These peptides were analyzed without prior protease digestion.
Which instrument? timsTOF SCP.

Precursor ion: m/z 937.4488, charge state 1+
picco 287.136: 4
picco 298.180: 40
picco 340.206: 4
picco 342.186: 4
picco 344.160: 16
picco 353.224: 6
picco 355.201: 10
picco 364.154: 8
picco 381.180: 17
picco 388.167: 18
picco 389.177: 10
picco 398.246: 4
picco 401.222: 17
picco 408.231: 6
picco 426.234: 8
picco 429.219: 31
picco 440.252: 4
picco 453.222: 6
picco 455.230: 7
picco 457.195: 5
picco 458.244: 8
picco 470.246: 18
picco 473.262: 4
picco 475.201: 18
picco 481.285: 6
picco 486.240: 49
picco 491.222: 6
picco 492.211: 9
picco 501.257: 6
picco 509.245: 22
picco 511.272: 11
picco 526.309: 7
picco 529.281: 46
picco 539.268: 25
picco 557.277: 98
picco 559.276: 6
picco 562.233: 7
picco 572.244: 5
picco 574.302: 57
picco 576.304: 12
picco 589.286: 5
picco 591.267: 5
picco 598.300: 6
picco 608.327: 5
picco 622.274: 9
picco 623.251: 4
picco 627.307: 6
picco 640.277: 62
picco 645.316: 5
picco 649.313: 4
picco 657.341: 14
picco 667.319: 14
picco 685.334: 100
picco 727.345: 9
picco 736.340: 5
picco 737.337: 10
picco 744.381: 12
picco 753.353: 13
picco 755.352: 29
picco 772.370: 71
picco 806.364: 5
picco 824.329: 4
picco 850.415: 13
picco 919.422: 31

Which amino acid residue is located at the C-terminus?
Phenylalanine (F).

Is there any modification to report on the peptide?
No modification to report.

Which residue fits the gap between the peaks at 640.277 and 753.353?
The gap comes to 113.076. The residue that fits is leucine or isoleucine (L/I), residue mass 113.084.

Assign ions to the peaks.
287.136 (int(AQS)) | 298.180 (b(3)+) | 342.186 (int(PLM)) | 344.160 (int(GAQS)) | 381.180 (y(3)+) | 388.167 (int(MGAQ)) | 389.177 (int(MGAQ) isotope) | 401.222 (a(4)+) | 429.219 (b(4)+) | 458.244 (a(5)+) | 470.246 (int(PLMGA)) | 486.240 (b(5)+) | 491.222 (y(5)-H2O+) | 492.211 (y(5)-NH3+) | 509.245 (y(5)+) | 529.281 (a(6)+) | 539.268 (b(6)-H2O+) | 557.277 (b(6)+) | 598.300 (int(PLMGAQ)) | 622.274 (y(6)-H2O+) | 623.251 (y(6)-NH3+) | 640.277 (y(6)+) | 657.341 (a(7)+) | 667.319 (b(7)-H2O+) | 685.334 (b(7)+) | 736.340 (y(7)-NH3+) | 744.381 (a(8)+) | 753.353 (y(7)+) | 755.352 (b(8)-NH3+) | 772.370 (b(8)+) | 850.415 (y(8)+)

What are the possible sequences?
* SPLMGAQSF - 99%

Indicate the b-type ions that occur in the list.
b3, b4, b5, b6, b7 and b8.